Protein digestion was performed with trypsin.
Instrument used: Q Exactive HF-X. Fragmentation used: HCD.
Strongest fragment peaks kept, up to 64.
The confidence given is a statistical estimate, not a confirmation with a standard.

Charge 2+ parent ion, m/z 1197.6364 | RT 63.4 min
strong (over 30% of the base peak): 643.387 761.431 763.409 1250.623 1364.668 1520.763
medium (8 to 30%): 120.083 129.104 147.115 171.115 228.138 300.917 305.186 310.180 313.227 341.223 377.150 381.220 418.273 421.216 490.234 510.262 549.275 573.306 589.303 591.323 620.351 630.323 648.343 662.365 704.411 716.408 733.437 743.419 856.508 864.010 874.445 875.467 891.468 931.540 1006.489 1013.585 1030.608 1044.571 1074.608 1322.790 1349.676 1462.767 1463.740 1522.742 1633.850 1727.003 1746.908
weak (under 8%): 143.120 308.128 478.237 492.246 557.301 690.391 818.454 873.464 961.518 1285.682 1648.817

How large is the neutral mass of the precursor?
Using (m/z − 1.00728) × 2, the mass is 2393.258 Da.

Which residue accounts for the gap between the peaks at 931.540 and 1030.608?
The gap amounts to 99.068; the matching residue is valine (V) at residue mass 99.068.

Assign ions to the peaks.
y1 +K = 147.12; y2 +Y = 310.18; y3 +A = 381.22; y4 +E = 510.26; y7 +PGV = 763.41; y8 +Q = 891.47; y9 +D = 1006.49; y11 +PF = 1250.62; y12 +N = 1364.67; y13 +V = 1463.74; y14 +G = 1520.76; y15 +L = 1633.85; b2 +AV = 171.12; b3 +G = 228.14; b4 +L = 341.22; b7 +SGY = 648.34; b8 +L = 761.43; b10 +LG = 931.54; b11 +V = 1030.61; y1-H2O = 129.10; y5-H2O = 591.32; y8-H2O = 873.46; y8-NH3 = 874.45; b8-H2O = 743.42; b9-H2O = 856.51; a2 = 143.12; a4 = 313.23; a7 = 620.35; a8 = 733.44; internal SGY = 308.13; internal LSGY = 421.22; imm(F) = 120.08

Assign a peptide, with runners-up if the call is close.
AVGLSGYLLGVNPFDQPGVEAYK, 0.99
Probably mixed in: NDFLVSAWLGTM[Oxidation]GC[Carbamidomethyl]ALPGAIASK, 2+, precursor 1198.11. Ions: y3 = 305.19; b3 = 377.15; y4 = 418.27; b4 = 490.23; b5 = 589.30; y7 = 643.39; y11 = 1044.57; y14 = 1349.68; y15 = 1462.77